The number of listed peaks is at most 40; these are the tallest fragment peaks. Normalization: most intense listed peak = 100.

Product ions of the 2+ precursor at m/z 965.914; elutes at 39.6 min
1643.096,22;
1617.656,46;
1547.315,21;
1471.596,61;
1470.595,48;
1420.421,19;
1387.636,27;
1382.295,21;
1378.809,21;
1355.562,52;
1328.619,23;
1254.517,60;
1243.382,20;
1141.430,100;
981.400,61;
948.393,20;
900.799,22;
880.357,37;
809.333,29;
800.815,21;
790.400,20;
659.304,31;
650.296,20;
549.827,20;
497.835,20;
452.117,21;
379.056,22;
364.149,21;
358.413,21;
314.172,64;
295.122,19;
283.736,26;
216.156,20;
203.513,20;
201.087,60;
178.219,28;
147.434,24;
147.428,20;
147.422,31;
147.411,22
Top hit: EAIFDTLC(cam)TDDSSEEAK (very strong, 99%)
Modified residues: carbamidomethylation on C8; Formula: C79H123N19O35S; Share of listed intensity explained: 58%; Observed mass: 1929.813 Da; Order not fixed by the main ion series: E1-A2, S12-K17
Assignments:
1643.096,22 (unassigned);
1617.656,46 (y14);
1547.315,21 (unassigned);
1471.596,61 (y13 iso1);
1470.595,48 (y13);
1420.421,19 (unassigned);
1387.636,27 (unassigned);
1382.295,21 (unassigned);
1378.809,21 (unassigned);
1355.562,52 (y12);
1328.619,23 (unassigned);
1254.517,60 (y11);
1243.382,20 (unassigned);
1141.430,100 (y10);
981.400,61 (y9);
948.393,20 (unassigned);
900.799,22 (unassigned);
880.357,37 (y8);
809.333,29 (y14 2+);
800.815,21 (y14-NH3 2+);
790.400,20 (b7);
659.304,31 (b6-H2O);
650.296,20 (y6);
549.827,20 (unassigned);
497.835,20 (unassigned);
452.117,21 (unassigned);
379.056,22 (unassigned);
364.149,21 (int(FDT));
358.413,21 (unassigned);
314.172,64 (b3);
295.122,19 (unassigned);
283.736,26 (unassigned);
216.156,20 (unassigned);
203.513,20 (unassigned);
201.087,60 (b2);
178.219,28 (unassigned);
147.434,24 (unassigned);
147.428,20 (unassigned);
147.422,31 (unassigned);
147.411,22 (unassigned)

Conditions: The sample: run type: standard. Note that fragmentation was by HCD. Material: synthetic peptides.